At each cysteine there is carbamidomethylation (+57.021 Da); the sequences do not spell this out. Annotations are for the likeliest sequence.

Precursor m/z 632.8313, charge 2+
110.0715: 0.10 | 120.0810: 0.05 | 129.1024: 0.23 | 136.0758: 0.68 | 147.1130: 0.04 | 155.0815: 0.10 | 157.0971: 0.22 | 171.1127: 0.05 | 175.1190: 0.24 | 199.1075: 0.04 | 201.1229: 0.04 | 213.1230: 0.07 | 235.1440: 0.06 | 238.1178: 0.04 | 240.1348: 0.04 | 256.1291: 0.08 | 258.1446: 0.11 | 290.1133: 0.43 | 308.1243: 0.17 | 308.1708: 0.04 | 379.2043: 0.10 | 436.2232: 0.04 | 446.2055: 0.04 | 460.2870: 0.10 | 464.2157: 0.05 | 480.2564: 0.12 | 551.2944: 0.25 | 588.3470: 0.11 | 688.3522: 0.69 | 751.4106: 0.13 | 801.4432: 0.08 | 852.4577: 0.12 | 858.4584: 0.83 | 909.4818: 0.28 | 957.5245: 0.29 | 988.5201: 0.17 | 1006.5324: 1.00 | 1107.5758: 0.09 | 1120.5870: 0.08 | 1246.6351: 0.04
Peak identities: 175.12 is y1 | 480.26 is y4 | 551.29 is y5 | 688.35 is y6 | 801.44 is y7 | 858.46 is y8 | 957.52 is y9 | 1120.59 is y10 | 308.12 is b3 | 464.22 is b5 | 290.11 is b3-H2O | 446.21 is b5-H2O | 129.10 is VG-CO internal | 157.10 is VG internal | 171.11 is GI internal | 308.17 is GIH internal | 110.07 is immonium H | 120.08 is immonium F | 136.08 is immonium Y
Suggested sequence: GSYVGIHATGFR
Probability correct: 90%
Elemental formula: C57H85N17O16; Calculated monoisotopic mass: 1263.6360 Da; Error: +9.5 ppm; Explained intensity: 62%; Bond coverage: 8 of 11; Measured neutral mass: 1263.648 Da

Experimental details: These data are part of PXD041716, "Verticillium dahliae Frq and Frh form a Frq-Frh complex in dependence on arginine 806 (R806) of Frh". Source organism: Verticillium dahliae JR2. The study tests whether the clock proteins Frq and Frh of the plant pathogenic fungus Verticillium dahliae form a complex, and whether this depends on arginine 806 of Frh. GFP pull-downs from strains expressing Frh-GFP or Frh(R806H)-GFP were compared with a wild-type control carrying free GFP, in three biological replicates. Enzyme used for proteolysis: trypsin. Measured on Q Exactive HF. These are deconvoluted peaks, so an ion of higher charge, the precursor included, can appear at its 1+ m/z.